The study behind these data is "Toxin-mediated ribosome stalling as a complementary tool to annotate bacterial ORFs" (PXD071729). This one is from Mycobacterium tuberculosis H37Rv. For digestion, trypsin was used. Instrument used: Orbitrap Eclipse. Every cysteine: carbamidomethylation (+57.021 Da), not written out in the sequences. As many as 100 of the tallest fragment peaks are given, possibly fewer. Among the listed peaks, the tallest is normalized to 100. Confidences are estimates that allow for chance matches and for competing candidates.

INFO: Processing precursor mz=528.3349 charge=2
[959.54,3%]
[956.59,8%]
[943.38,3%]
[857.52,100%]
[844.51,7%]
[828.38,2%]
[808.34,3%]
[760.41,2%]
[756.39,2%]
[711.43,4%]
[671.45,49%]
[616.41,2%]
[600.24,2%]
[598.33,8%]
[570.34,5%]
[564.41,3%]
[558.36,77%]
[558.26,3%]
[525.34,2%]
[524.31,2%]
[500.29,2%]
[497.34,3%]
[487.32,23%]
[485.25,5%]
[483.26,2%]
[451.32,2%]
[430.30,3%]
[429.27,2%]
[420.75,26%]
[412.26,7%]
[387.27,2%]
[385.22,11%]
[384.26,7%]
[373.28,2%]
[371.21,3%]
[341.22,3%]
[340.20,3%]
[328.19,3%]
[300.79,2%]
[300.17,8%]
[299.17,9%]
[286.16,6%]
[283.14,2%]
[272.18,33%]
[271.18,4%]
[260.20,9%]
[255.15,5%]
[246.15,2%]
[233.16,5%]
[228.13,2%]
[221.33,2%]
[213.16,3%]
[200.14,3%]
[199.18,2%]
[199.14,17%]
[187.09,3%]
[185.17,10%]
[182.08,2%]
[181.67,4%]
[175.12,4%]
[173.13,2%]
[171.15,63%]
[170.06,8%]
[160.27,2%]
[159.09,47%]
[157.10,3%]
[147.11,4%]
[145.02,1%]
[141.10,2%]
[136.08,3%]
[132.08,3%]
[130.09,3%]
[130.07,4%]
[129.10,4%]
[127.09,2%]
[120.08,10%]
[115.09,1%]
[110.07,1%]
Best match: VVWIAGGLLK (secure, 99%)
Monoisotopic mass: 1054.6539 Da
Matched intensity: 73%
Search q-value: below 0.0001
From protein: UDP-N-acetylmuramoylalanine--D-glutamate ligase (murD, P9WJL5)
Observed mass: 1054.655 Da
Fragment matches: y1 147.11; y2 260.20; y3 373.28; y4 430.30; y5 487.32; y6 558.36; y7 671.45; y8 857.52; y8++ 429.27; y9 956.59; b2 199.14; b3 385.22; y1-H2O 129.10; y1-NH3 130.09; y8-NH3++ 420.75; a2 171.15; GGL internal 228.13; WI-CO internal 272.18; VW internal 286.16; IAGG internal 299.17; WI internal 300.17; WIA internal 371.21; immonium W 159.09